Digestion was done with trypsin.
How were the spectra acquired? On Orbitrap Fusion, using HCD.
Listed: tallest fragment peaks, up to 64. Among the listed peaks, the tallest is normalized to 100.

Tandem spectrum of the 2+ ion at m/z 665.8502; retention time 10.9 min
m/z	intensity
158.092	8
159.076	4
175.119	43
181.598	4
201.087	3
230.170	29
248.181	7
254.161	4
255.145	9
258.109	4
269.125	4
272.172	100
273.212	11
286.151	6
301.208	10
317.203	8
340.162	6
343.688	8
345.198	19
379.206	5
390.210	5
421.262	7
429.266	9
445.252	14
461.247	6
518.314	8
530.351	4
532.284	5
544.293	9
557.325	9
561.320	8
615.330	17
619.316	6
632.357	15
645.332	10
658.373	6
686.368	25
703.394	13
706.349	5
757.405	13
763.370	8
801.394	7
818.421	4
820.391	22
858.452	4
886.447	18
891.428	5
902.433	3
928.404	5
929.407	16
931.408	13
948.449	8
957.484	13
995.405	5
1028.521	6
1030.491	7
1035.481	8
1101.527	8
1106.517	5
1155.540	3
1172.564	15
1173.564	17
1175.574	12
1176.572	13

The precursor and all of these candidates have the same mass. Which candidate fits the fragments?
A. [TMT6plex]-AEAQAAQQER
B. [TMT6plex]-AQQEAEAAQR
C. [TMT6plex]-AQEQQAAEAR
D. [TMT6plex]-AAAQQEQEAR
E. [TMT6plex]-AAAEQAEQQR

Answer: B
The matched b and y ions number 3 for A, 13 for B, 7 for C, 3 for D and 4 for E.

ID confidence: 99%
Assigned peaks:
| m/z | ion |
|---|---|
| 175.119 | y1 |
| 445.252 | y4 |
| 645.332 | y6 |
| 902.433 | y8 |
| 1030.491 | y9 |
| 301.208 | b1 |
| 429.266 | b2 |
| 557.325 | b3 |
| 686.368 | b4 |
| 757.405 | b5 |
| 886.447 | b6 |
| 957.484 | b7 |
| 1028.521 | b8 |
| 158.092 | y1-NH3 |
| 286.151 | y2-NH3 |
| 273.212 | a1 |
| 658.373 | a4 |
| 858.452 | a6 |
| 230.170 | tag ion |